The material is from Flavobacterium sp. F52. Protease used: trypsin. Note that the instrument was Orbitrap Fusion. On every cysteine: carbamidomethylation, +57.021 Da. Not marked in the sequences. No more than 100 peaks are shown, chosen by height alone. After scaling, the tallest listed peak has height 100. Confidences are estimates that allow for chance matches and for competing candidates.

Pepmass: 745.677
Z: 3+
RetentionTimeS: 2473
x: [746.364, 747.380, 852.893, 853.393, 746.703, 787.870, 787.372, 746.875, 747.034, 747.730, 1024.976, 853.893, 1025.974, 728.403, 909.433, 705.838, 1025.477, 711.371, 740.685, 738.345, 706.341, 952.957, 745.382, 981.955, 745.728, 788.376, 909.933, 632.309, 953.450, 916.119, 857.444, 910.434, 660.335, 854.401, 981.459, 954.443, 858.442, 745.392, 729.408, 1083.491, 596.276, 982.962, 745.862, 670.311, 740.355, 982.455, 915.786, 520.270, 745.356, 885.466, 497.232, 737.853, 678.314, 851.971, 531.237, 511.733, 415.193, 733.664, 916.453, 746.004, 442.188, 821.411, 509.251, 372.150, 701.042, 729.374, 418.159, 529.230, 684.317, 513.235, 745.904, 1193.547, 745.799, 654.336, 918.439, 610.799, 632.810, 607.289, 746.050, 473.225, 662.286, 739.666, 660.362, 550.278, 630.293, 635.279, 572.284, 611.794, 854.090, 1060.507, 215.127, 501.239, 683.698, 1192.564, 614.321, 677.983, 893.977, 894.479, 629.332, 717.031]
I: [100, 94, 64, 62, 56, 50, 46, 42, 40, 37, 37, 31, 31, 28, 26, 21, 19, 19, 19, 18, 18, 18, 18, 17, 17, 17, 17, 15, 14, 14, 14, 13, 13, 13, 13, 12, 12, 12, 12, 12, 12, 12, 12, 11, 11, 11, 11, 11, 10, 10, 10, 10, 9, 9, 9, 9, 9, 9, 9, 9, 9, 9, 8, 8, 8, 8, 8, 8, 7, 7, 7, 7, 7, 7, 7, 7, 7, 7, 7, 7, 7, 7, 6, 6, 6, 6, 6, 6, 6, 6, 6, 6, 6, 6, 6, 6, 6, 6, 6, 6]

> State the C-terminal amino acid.
R (arginine).

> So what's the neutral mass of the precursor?
2234.009 Da, i.e. (m/z − 1.00728) × 3.

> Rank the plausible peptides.
ADSGSIMYFEFEHVFKGDR
Est. probability: 99%

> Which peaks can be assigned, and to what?
632.31 = y10++; 705.84 = y11++; 787.37 = y12++; 852.89 = y13++; 909.43 = y14++; 952.96 = y15++; 981.46 = y16++; 1024.98 = y17++; 418.16 = b5; 531.24 = b6; 662.29 = b7; 513.24 = b6-H2O; 739.67 = p-H2O+++; 632.81 = y10++ isotope; 706.34 = y11++ isotope; 787.87 = y12++ isotope; 788.38 = y12++ 2nd isotope; 853.39 = y13++ isotope; 853.89 = y13++ 2nd isotope; 854.40 = y13++ 3rd isotope; 909.93 = y14++ isotope; 910.43 = y14++ 2nd isotope; 953.45 = y15++ isotope; 981.96 = y16++ isotope; 982.46 = y16++ 2nd isotope; 982.96 = y16++ 3rd isotope; 1025.48 = y17++ isotope; 1025.97 = y17++ 2nd isotope